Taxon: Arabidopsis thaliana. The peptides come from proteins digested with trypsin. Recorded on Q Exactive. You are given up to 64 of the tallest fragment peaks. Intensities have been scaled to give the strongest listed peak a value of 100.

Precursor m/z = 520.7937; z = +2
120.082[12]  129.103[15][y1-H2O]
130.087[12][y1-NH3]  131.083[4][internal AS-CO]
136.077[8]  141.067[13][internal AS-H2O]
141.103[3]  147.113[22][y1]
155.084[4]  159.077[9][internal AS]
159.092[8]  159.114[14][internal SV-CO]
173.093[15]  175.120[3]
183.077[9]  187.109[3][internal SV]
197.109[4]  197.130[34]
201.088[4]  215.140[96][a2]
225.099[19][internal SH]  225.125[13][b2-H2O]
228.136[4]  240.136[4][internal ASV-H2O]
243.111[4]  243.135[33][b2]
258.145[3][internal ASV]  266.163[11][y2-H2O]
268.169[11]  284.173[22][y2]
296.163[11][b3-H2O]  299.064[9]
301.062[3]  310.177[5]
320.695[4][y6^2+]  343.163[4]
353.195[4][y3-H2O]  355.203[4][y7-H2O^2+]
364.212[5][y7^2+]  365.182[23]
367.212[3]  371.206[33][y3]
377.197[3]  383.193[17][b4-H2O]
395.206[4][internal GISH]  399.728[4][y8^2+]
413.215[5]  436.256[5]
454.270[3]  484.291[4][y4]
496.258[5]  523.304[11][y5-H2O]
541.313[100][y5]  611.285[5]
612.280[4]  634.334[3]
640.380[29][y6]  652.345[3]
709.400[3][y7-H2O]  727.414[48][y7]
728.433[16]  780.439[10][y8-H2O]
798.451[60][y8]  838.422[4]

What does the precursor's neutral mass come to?
1039.573 Da, obtained as 2 × (m/z − 1.00728).

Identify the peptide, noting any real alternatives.
ELASVGISHK
Chance of being right: 0.99

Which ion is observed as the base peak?
m/z 541.313 is assigned as y5, that is, the last 5 residues (GISHK), charge 1+.